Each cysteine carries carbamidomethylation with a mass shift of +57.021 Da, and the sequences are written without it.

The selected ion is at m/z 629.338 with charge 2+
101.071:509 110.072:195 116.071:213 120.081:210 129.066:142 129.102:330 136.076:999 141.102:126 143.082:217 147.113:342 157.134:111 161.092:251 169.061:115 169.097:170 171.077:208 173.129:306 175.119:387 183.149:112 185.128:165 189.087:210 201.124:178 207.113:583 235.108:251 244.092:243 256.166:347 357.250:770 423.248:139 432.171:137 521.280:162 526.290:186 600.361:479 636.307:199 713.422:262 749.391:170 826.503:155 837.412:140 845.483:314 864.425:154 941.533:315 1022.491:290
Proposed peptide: STQDIENIPLK
Probability correct: 0.99
Intensity explained: 34%
Backbone bonds with an ion: 6 of 10
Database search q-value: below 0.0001
Protein: Cation efflux system protein CusA (MXAN_0988, Q1DDM4)
Position in protein: 249-259
Organism: Myxococcus xanthus
Residues the ladder does not order: S1-T2, E6-I8, P9-L10
Peak identities: imm Q (101.071) | y1-H2O (129.102) | y1 (147.113) | a2 (161.092) | b2-H2O (171.077) | b2 (189.087) | y3 (357.250) | b4 (432.171) | y9-H2O++ (526.290) | y6 (713.422) | y7 (826.503) | y8 (941.533)
Another precursor seems to contribute: YAGTDLDAFQR [z=2] - y1 (175.119) | b2 (235.108) | y4 (521.280) | y5 (636.307) | y6 (749.391) | y7 (864.425) | y9 (1022.491)

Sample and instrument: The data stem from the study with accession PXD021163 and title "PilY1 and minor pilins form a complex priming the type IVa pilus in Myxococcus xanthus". Organism: Myxococcus xanthus DK 1622. The sample: strain: DK1622 derivative. Cleavage enzyme: trypsin. Mass spectrometer: Q Exactive.